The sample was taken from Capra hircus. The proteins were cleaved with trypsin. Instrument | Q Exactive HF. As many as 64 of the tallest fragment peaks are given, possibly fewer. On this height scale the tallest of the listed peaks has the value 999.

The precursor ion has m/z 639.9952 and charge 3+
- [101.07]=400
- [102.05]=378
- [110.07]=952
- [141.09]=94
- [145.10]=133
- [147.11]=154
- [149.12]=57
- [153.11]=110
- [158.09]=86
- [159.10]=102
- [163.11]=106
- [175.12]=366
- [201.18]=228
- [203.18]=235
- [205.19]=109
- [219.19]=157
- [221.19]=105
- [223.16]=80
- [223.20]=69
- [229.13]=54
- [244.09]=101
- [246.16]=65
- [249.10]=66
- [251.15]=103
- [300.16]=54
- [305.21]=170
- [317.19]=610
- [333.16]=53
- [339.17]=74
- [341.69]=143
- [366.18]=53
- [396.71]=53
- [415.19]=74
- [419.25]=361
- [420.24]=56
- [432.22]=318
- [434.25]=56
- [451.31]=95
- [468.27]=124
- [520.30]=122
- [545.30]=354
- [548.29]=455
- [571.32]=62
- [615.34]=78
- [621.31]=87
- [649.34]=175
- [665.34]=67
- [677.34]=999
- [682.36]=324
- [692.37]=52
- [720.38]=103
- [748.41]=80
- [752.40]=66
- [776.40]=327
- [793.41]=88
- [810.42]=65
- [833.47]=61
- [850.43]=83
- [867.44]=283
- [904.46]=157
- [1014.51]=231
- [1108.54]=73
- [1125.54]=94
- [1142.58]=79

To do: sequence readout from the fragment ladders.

Precursor at m/z 639.9952 and 3+, hence neutral mass 1916.964 Da.

y ladder (C-terminus first), start = water + proton (19.018):
y1 175.12: +156.10 = R
y2 246.16: +71.04 = A
y3 317.19: +71.03 = A
y4 432.22: +115.03 = D
y5 545.30: +113.08 = L/I
y6 682.36: +137.06 = H
y7 810.42: +128.06 = Q
y8 867.44: +57.02 = G
y9 1014.51: +147.07 = F
y10 1142.58: +128.07 = Q
Last y -> MH+ (whole peptide): 775.39 = a gap, not read here

b-ion series, N-terminus onward, starting at 1.007 (a proton):
b1 419.25: +418.24 = N with the terminal +304.21
b2 548.29: +129.04 = E
b3 677.34: +129.05 = E
b4 776.40: +99.06 = V
b5 904.46: +128.06 = Q
b7 1108.54: +204.08 = perhaps F + G (order unknown)

The matched peptide is [+304.2054]-NEEVQFGQHLDAAR, calculated mass 1916.965 Da. The ladders do not distinguish L from I.

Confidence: 0.99
Fragment ions:
b(3): 677.34
immonium H: 110.07
y(3): 317.19
b(2): 548.29
immonium Q: 101.07
immonium E: 102.05
y(1): 175.12
b(1): 419.25
y(5): 545.30
b(4): 776.40
y(6): 682.36
y(4): 432.22
y(8): 867.44
y(9): 1014.51
a(3): 649.34
b(5): 904.46
y(6) 2+: 341.69
a(2): 520.30
int HL: 251.15
y(10)-NH3: 1125.54
y(7)-NH3: 793.41
y(11) 2+: 621.31
y(1)-NH3: 158.09
y(8)-NH3: 850.43
a(4): 748.41
int HL-CO: 223.16
y(10): 1142.58
y(4)-NH3: 415.19
b(7): 1108.54
y(6)-NH3: 665.34
y(2): 246.16
y(7): 810.42
y(3)-NH3: 300.16
y(2)-NH3: 229.13
int HLD: 366.18
y(7)-H2O 2+: 396.71
int QFG: 333.16